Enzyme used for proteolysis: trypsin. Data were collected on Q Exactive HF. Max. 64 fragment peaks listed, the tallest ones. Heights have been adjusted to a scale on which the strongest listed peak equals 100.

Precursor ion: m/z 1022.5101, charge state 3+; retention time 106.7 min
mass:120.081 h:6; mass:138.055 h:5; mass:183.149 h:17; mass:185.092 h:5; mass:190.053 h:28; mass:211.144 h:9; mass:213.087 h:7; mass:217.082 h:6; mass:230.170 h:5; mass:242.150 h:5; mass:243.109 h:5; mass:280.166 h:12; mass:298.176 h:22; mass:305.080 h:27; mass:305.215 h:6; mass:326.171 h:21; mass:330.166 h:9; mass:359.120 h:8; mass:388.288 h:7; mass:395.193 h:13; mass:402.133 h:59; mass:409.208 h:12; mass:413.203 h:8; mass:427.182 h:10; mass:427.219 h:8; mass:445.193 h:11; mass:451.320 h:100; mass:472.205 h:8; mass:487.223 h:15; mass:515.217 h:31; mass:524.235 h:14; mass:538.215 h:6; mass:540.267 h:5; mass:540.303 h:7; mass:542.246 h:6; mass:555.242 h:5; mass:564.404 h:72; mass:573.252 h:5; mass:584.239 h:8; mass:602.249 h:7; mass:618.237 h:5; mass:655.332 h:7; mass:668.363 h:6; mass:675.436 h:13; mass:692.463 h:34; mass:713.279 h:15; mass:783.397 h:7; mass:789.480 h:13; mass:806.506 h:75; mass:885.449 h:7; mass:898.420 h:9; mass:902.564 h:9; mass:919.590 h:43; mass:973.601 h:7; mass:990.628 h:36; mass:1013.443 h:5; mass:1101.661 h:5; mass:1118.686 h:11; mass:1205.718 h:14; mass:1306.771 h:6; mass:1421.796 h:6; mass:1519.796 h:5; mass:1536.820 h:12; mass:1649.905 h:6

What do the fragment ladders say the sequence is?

The 3+ precursor at m/z 1022.5101 corresponds to a neutral mass of 3064.508 Da.

The y ladder begins at 19.018 (water plus a proton) and is read from the C-terminus:
y1 451.320: +432.302 = K(+304.21)
y2 564.404: +113.084 = L/I
y3 692.463: +128.059 = Q
y4 806.506: +114.043 = N
y5 919.590: +113.084 = L/I
y6 990.628: +71.038 = A
y7 1118.686: +128.058 = Q
y8 1205.718: +87.032 = S
y9 1306.771: +101.053 = T
y10 1421.796: +115.025 = D
y11 1536.820: +115.024 = D
y12 1649.905: +113.085 = L/I
Beyond the last y ion, up to the whole peptide (MH+): 1415.61 = a gap (residues unknown)

With a proton (1.007) as the starting point, the b ladder from the N-terminus reads:
b1 190.053: +189.046 = M(+15.99) with the terminal +42.01
b2 305.080: +115.027 = D
b3 402.133: +97.053 = P
b4 515.217: +113.084 = L/I
b5 602.249: +87.032 = S

Given the precursor mass, the b ion at 602.249 and the y ion at 1649.905 break bonds that are 814.37 apart: a gap (residues unknown)

Partial sequence: (ac)-M(ox)DPLS{814.37}LDDTSQALNQLK(tmtpro). Mass does not tell L from I, so L stands for either.

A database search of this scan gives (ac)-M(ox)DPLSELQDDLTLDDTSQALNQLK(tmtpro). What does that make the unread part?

ELQDDLT weighs 814.371, for the gap of 814.37.
Peptide mass: 3064.508 Da (calculated).

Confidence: 0.99
Fragment ions: int. PL-CO at 183.149, int. DP-CO at 185.092, b1 at 190.053, int. PL at 211.144, int. DP at 213.087, int. SE at 217.082, int. LQ at 242.150, int. NQ at 243.109, int. PLS-H2O at 280.166, int. PLS at 298.176, b2 at 305.080, cleaved tag at 305.215, int. DPL at 326.171, int. LSE at 330.166, int. QDD at 359.120, b3 at 402.133, int. DPLS at 413.203, int. PLSE at 427.219, int. DDLT at 445.193, y1 at 451.320, int. LQDD at 472.205, a4 at 487.223, b4 at 515.217, int. PLSEL at 540.303, y2 at 564.404, b5-H2O at 584.239, b5 at 602.249, int. PLSELQ at 668.363, y3-NH3 at 675.436, y3 at 692.463, b6-H2O at 713.279, y4-NH3 at 789.480, y4 at 806.506, y5-NH3 at 902.564, y5 at 919.590, y6-NH3 at 973.601, y6 at 990.628, y7-NH3 at 1101.661, y7 at 1118.686, y8 at 1205.718, y9 at 1306.771, y10 at 1421.796, y11-NH3 at 1519.796, y11 at 1536.820, y12 at 1649.905